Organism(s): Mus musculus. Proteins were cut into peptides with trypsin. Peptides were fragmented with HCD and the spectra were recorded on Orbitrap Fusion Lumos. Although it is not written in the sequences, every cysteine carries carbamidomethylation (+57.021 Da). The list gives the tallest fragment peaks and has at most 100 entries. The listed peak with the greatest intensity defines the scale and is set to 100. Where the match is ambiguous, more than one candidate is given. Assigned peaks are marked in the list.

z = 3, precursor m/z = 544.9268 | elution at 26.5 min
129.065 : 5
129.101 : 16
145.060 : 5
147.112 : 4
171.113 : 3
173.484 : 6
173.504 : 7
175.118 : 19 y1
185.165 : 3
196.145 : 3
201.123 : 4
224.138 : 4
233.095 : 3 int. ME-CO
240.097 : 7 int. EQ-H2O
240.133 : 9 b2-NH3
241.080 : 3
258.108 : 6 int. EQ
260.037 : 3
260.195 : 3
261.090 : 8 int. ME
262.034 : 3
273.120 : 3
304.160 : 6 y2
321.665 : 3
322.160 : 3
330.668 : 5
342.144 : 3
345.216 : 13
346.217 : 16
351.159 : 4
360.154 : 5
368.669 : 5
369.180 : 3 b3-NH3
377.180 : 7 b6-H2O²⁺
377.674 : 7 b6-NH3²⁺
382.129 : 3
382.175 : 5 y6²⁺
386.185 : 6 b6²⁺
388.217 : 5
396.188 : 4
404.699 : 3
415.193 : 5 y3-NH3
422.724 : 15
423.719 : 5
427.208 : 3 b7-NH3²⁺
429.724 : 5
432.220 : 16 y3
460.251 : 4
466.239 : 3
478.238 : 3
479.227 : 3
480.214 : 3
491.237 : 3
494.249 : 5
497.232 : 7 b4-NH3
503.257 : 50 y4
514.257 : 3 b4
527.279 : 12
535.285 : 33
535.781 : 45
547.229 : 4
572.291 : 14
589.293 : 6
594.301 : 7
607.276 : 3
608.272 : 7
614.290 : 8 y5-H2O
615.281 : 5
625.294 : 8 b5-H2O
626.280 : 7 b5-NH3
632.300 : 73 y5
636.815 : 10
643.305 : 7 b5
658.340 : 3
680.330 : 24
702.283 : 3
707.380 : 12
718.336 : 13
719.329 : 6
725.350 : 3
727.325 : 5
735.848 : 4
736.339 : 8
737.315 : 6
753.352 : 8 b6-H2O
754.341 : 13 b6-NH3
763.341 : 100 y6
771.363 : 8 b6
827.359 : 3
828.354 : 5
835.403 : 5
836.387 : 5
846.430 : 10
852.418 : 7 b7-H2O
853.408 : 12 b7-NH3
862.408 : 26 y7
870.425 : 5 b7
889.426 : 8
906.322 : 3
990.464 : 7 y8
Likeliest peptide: QKEQEQVMEAQER
Probability: 98%
Alternatives: none found
Calculated mass: 1631.7573 Da; Matched intensity: 50%; Cleavages seen: 9 of 12; Species: Mus musculus